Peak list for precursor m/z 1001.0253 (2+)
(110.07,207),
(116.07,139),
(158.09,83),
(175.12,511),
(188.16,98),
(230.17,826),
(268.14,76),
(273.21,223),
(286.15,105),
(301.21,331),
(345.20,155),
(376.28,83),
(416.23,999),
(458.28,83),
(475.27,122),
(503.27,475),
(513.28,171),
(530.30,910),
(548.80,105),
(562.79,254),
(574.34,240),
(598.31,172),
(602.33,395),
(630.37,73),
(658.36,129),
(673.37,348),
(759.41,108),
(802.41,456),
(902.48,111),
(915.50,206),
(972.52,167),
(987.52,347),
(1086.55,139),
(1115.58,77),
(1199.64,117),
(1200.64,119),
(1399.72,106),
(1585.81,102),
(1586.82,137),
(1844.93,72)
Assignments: y1-NH3+ (158.09) | y1+ (175.12) | tag ion (230.17) | a1+ (273.21) | y2-NH3+ (286.15) | b1+ (301.21) | b2+ (416.23) | y4-NH3+ (513.28) | y4+ (530.30) | b9+ (1115.58)
Peptide call: (tmt)-ADTVAELGEQIDNLQR - probable
Formula: C81[13C]4H142N23[15N]O31 | Error: -0.8 ppm | Bonds covered: 5 of 15 | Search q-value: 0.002 | From protein: Myosin, heavy polypeptide 13, skeletal muscle (Myh13, B1AR69) | Location: 1201-1216 | Species: Mus musculus | Neutral mass: 2000.036 Da | Specificity: one end was not made by the enzyme | Order not shown by the fragments: T3-E9, Q10-D12, N13-Q15

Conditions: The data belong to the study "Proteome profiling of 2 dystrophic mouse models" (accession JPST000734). The sample is from Mus musculus. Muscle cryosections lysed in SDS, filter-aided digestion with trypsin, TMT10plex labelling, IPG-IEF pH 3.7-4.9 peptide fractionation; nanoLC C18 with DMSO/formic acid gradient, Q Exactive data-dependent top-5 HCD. Sample conditions: strain: C57BL/6 background; material: tibialis anterior muscle; health: mixed: healthy and Duchenne muscular dystrophy models; time: 16 weeks of age; multiplexed genotypes: wild type, mdx, mdx52 (3 mice each); fraction: IEF fraction 11. Enzymatic digestion was performed using trypsin. The instrument in this experiment was Q Exactive; ions were fragmented by HCD.